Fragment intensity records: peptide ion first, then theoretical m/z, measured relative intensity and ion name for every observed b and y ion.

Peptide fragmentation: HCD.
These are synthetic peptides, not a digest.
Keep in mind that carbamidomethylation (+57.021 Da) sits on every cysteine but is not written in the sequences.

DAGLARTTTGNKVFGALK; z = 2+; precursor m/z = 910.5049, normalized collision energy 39
147.113 79 y1
187.071 42 b2
244.093 92 b3
260.197 72 y2
331.234 29 y3
357.177 24 b4
388.255 74 y4
428.214 14 b5
535.324 67 y5
584.315 21 b6
593.812 15 b12(2+)
643.347 33 b13(2+)
685.363 23 b7
786.410 19 b8
852.991 12 y17(2+)
887.458 18 b9
944.480 35 b10
1058.522 100 b11
1186.617 82 b12
1285.686 22 b13

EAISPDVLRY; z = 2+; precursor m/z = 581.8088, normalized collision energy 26
182.081 3 y1
201.087 31 b2
314.171 14 b3
338.182 5 y2
381.711 50 y6(2+)
401.203 10 b4
425.227 30 y7(2+)
451.266 8 y3
481.769 4 y8(2+)
498.256 1 b5
517.287 1 y9(2+)
550.335 7 y4
665.362 7 y5
712.351 1 b7
762.414 100 y6
825.435 1 b8
849.446 72 y7
962.531 16 y8
981.536 1 b9
1033.568 1 y9

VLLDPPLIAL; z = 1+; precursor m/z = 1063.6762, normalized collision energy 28
213.160 3 b2
326.244 1 b3
441.271 3 b4
526.360 5 y5
538.324 2 b5
623.413 100 y6
635.376 5 b6
738.440 2 y7
748.460 21 b7
851.524 1 y8
861.544 42 b8
932.582 13 b9

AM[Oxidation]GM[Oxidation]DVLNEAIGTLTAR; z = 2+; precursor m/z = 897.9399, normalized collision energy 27
175.119 10 y1
219.080 10 b2
246.156 11 y2
276.101 9 b3
347.204 26 y3
423.137 13 b4
460.288 18 y4
538.164 14 b5
561.336 12 y5
618.357 100 y6
637.232 28 b6
731.441 38 y7
750.316 18 b7
788.904 10 y15(2+)
802.478 44 y8
862.421 4 y16(2+)
864.359 6 b8
931.521 34 y9
993.402 10 b9
1045.564 80 y10
1064.439 9 b10
1158.648 99 y11
1177.523 11 b11
1234.544 2 b12
1257.716 19 y12
1335.592 2 b13
1372.743 23 y13
1448.676 1 b14
1519.778 3 y14
1549.724 1 b15
1576.800 18 y15

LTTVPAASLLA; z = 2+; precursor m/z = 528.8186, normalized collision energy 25
203.139 100 y2
215.139 31 b2
642.382 95 y7
741.414 34 b8
854.498 80 b9

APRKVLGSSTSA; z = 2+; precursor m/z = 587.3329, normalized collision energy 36
177.087 100 y2
278.135 13 y3
325.198 15 b3
361.737 7 b7(2+)
405.253 13 b8(2+)
448.769 16 b9(2+)
453.293 24 b4
499.293 16 b10(2+)
542.809 12 b11(2+)
551.814 15 y11(2+)
552.362 35 b5
665.446 48 b6
722.467 44 b7
809.499 37 b8
896.531 35 b9
997.579 19 b10

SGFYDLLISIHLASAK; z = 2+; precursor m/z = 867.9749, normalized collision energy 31
145.061 1 b2
147.113 6 y1
218.150 7 y2
292.129 51 b3
305.182 18 y3
376.219 18 y4
455.193 6 b4
489.303 19 y5
570.219 32 b5
583.369 4 y11(2+)
626.362 35 y6
680.369 3 b12(2+)
683.304 25 b6
722.414 14 y13(2+)
739.446 19 y7
796.388 24 b7
826.478 95 y8
909.472 6 b8
939.562 100 y9
1052.646 62 y10
1165.730 22 y11
1246.647 3 b11
1280.757 31 y12
1430.768 2 b13
1443.821 9 y13